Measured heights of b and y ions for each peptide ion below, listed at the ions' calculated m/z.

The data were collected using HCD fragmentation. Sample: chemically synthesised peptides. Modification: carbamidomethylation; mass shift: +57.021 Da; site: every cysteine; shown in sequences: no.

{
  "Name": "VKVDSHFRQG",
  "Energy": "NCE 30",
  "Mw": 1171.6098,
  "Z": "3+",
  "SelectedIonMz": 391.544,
  "mz": [204.098, 228.171, 322.667, 327.239, 360.199, 366.183, 423.696, 442.266, 473.230, 507.267, 537.278, 644.326, 731.358, 846.385, 945.454],
  "abundance": [60, 120, 360, 60, 320, 849, 629, 40, 839, 999, 949, 260, 509, 659, 250],
  "annotation": ["y2", "b2", "y5++", "b3", "y3", "y6++", "y7++", "b4", "y8++", "y4", "y9++", "y5", "y6", "y7", "y8"]
}

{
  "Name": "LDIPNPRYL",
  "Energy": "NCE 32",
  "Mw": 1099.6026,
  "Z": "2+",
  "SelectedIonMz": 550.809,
  "mz": [132.102, 229.118, 380.211, 436.753, 548.319, 662.362, 759.415, 872.499, 987.526],
  "abundance": [90, 170, 230, 30, 240, 110, 999, 70, 50],
  "annotation": ["y1", "b2", "y6++", "y7++", "y4", "y5", "y6", "y7", "y8"]
}

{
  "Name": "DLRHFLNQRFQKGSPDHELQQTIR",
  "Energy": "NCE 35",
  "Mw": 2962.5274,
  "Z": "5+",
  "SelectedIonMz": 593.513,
  "mz": [175.119, 229.118, 261.643, 288.203, 323.188, 335.177, 379.730, 385.219, 389.251, 391.719, 394.216, 443.239, 444.251, 448.741, 485.925, 512.780, 517.309, 522.278, 528.623, 546.285, 547.630, 570.294, 576.641, 590.820, 608.992, 618.820, 645.368, 647.334, 662.336, 664.355, 669.347, 690.028, 690.847, 693.021, 728.042, 728.384, 736.035, 754.894, 758.452, 765.737, 773.730, 782.431, 792.431, 814.759, 816.416, 820.942, 864.458, 887.495, 896.474, 970.508, 1024.553],
  "abundance": [759, 80, 280, 200, 20, 410, 20, 360, 450, 170, 60, 20, 10, 100, 50, 360, 679, 999, 70, 40, 60, 50, 110, 70, 70, 170, 739, 300, 70, 70, 250, 60, 150, 340, 330, 390, 240, 40, 529, 110, 70, 30, 50, 20, 40, 40, 30, 240, 20, 50, 50],
  "annotation": ["y1", "b2", "b4++", "y2", "y5++", "b5++", "y6++", "b3", "y3", "b6++", "b9+++", "b10+++", "y7++", "b7++", "b11+++", "y8++", "y4", "b4", "b12+++", "y14+++", "b13+++", "y9++", "b14+++", "b9++", "b15+++", "y10++", "y5", "b16+++", "y11++", "b10++", "b5", "y17+++", "y12++", "b17+++", "y18+++", "b11++", "b18+++", "y13++", "y6", "y19+++", "b19+++", "b6", "b12++", "y20+++", "b20+++", "b13++", "b14++", "y7", "b7", "y16++", "y8"]
}

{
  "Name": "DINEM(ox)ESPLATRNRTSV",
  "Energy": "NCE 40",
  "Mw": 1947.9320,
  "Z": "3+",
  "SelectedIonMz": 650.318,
  "mz": [118.086, 205.118, 229.118, 343.161, 366.709, 417.233, 452.752, 462.267, 472.204, 509.294, 557.820, 576.310, 601.336, 665.857, 739.375, 803.896, 833.459, 860.918, 904.496, 1114.633],
  "abundance": [60, 80, 330, 120, 40, 40, 140, 50, 20, 100, 779, 120, 999, 619, 120, 50, 20, 50, 30, 30],
  "annotation": ["y1", "y2", "b2", "b3", "y6++", "y7++", "y8++", "y4", "b4", "y9++", "y10++", "y5", "y11++", "y12++", "y13++", "y14++", "y7", "y15++", "y8", "y10"]
}